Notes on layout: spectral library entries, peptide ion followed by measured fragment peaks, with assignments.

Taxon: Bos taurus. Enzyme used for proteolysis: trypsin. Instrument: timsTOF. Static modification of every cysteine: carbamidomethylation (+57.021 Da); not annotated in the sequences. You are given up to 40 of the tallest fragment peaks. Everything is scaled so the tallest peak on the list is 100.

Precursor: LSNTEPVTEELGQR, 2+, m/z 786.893
Mz 1028.531 Int 100 = y9;
Mz 545.252 Int 40 = b5;
Mz 527.243 Int 24 = b5-H2O;
Mz 832.414 Int 23 = y7;
Mz 1573.787 Int 13;
Mz 1554.763 Int 11;
Mz 414.161 Int 11;
Mz 517.259 Int 9 = a5;
Mz 723.369 Int 7 = b7-H2O;
Mz 360.206 Int 6;
Mz 416.214 Int 6 = b4;
Mz 528.228 Int 6 = b5-NH3;
Mz 473.282 Int 5 = y4;
Mz 1157.582 Int 5 = y10;
Mz 779.876 Int 4;
Mz 398.201 Int 4 = b4-H2O;
Mz 327.124 Int 4;
Mz 360.195 Int 4 = y3;
Mz 731.366 Int 4 = y6;
Mz 443.154 Int 4;
Mz 510.224 Int 4;
Mz 663.594 Int 4;
Mz 432.171 Int 4 = int SNTE;
Mz 730.347 Int 4 = y13++;
Mz 450.157 Int 3;
Mz 515.275 Int 3 = y9++ M+1;
Mz 509.208 Int 3;
Mz 336.172 Int 3;
Mz 514.769 Int 3 = y9++;
Mz 475.243 Int 3;
Mz 1307.562 Int 3;
Mz 931.466 Int 3 = y8;
Mz 671.305 Int 3;
Mz 926.454 Int 3;
Mz 532.582 Int 3;
Mz 955.370 Int 3;
Mz 1241.618 Int 3 = y11-NH3;
Mz 369.188 Int 3;
Mz 399.187 Int 3 = b4-NH3;
Mz 904.389 Int 3
Match confidence: firm

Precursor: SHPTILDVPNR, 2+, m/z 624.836
Mz 1024.575 Int 100 = y9;
Mz 1248.667 Int 27 = parent;
Mz 485.279 Int 18 = y4;
Mz 987.496 Int 17;
Mz 713.393 Int 16 = y6;
Mz 600.302 Int 9 = y5;
Mz 512.788 Int 8 = y9++;
Mz 826.481 Int 7 = y7;
Mz 1024.602 Int 7;
Mz 225.099 Int 5 = b2;
Mz 386.212 Int 5 = y3;
Mz 1007.568 Int 4 = y9-NH3;
Mz 369.183 Int 4 = y3-NH3;
Mz 927.520 Int 4 = y8;
Mz 405.187 Int 3 = b4-H2O;
Mz 929.526 Int 3;
Mz 513.308 Int 3;
Mz 615.830 Int 3 = parent-H2O++;
Mz 826.457 Int 2;
Mz 518.283 Int 2;
Mz 540.294 Int 2;
Mz 548.239 Int 2;
Mz 764.393 Int 2 = b7;
Mz 1006.558 Int 2 = y9-H2O;
Mz 541.307 Int 2;
Mz 229.129 Int 2;
Mz 859.395 Int 2;
Mz 578.223 Int 2;
Mz 366.417 Int 2;
Mz 581.320 Int 2 = y10++;
Mz 197.105 Int 2 = a2;
Mz 639.374 Int 2;
Mz 498.292 Int 1;
Mz 910.516 Int 1 = y8-NH3;
Mz 512.711 Int 1;
Mz 445.256 Int 1;
Mz 539.246 Int 1;
Mz 863.400 Int 1;
Mz 569.222 Int 1;
Mz 714.370 Int 1
Match confidence: firm

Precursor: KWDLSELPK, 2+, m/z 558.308
Mz 987.512 Int 100 = y8;
Mz 1115.605 Int 86 = parent;
Mz 801.429 Int 69 = y7;
Mz 872.449 Int 43 = b7;
Mz 244.166 Int 33 = y2;
Mz 686.402 Int 30 = y6;
Mz 844.451 Int 28 = a7;
Mz 369.781 Int 27;
Mz 1097.580 Int 24;
Mz 441.719 Int 21;
Mz 412.711 Int 15;
Mz 760.372 Int 15;
Mz 458.771 Int 14;
Mz 759.365 Int 14 = b6;
Mz 452.740 Int 12;
Mz 962.405 Int 11;
Mz 855.416 Int 11 = b7-NH3;
Mz 613.256 Int 11;
Mz 916.441 Int 10;
Mz 550.795 Int 10;
Mz 731.369 Int 10 = a6;
Mz 429.764 Int 9;
Mz 435.775 Int 9;
Mz 427.174 Int 9;
Mz 574.328 Int 9;
Mz 997.536 Int 8;
Mz 439.723 Int 8;
Mz 316.144 Int 8;
Mz 631.269 Int 7;
Mz 481.793 Int 7;
Mz 530.280 Int 7;
Mz 573.323 Int 7 = y5;
Mz 330.181 Int 7;
Mz 321.189 Int 7;
Mz 413.766 Int 7;
Mz 466.210 Int 6;
Mz 602.331 Int 6;
Mz 370.175 Int 6;
Mz 441.704 Int 6;
Mz 595.247 Int 6
Match confidence: firm